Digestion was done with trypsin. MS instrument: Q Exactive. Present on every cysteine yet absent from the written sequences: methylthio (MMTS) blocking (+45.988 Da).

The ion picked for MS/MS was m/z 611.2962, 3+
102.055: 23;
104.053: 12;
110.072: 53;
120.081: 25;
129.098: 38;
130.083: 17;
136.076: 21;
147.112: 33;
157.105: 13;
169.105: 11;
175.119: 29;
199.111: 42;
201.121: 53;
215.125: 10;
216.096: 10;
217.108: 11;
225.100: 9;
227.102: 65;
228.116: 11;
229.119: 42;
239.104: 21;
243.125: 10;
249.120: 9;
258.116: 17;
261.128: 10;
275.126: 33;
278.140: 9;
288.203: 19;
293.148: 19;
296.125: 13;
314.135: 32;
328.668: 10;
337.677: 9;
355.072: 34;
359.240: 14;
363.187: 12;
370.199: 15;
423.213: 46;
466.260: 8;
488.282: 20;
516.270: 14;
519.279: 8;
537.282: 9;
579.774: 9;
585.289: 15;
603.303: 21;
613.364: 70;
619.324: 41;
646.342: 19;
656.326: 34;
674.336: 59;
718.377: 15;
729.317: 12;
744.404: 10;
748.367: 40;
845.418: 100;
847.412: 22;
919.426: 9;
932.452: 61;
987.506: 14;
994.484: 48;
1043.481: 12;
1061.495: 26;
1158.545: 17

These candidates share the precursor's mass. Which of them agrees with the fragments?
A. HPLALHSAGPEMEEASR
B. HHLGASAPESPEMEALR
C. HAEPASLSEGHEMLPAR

B, that is, HHLGASAPESPEMEALR.

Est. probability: 0.99
Identified fragments: 102.055 [immonium E], 104.053 [immonium M], 110.072 [immonium H], 175.119 [y1], 216.096 [int GAS], 227.102 [int PE], 275.126 [b2], 288.203 [y2], 293.148 [b6-H2O^2], 296.125 [int PES-H2O], 314.135 [int PES], 328.668 [b7-H2O^2], 337.677 [b7^2], 359.240 [y3], 370.199 [b3-H2O], 423.213 [y7^2], 488.282 [y4], 516.270 [b5], 579.774 [y10^2], 585.289 [b6-H2O], 603.303 [b6], 619.324 [y5], 646.342 [a7], 656.326 [b7-H2O], 674.336 [b7], 748.367 [y6], 845.418 [y7], 932.452 [y8], 1043.481 [y9-H2O], 1061.495 [y9], 1158.545 [y10]
Further peaks fit a co-eluting peptide: VEFEQNLSEK [z=2] - 147.112 [y1], 229.119 [b2], 363.187 [y3], 718.377 [y6], 847.412 [y7], 994.484 [y8]